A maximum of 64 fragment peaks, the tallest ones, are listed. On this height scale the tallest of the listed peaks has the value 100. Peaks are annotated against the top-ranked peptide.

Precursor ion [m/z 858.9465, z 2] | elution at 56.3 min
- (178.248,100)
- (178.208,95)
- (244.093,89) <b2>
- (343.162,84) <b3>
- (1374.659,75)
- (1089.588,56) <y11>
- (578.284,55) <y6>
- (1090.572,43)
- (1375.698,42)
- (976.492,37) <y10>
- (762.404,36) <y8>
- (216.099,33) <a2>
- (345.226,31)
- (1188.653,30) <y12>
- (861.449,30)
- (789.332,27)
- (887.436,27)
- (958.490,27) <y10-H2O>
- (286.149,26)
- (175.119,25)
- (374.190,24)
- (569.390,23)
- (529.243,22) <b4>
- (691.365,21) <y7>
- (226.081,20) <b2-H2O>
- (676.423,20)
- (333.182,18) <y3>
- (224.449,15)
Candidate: NEVWVLDVAISTGEGK (confidence 99%)
Mods: none | Molecular formula: C76H121N19O26 | Cleavages seen: 9 of 15 | From protein: Uncharacterized protein (I4F81_004335, A0ACC3BUM4) | Position in protein: 233-248

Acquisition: The biological material was derived from Pyropia haitanensis. Recorded for this sample: material: thalli; treatment: hydrated (control). The proteins had been digested by trypsin. Instrument: Orbitrap Fusion Lumos (fragmentation by HCD).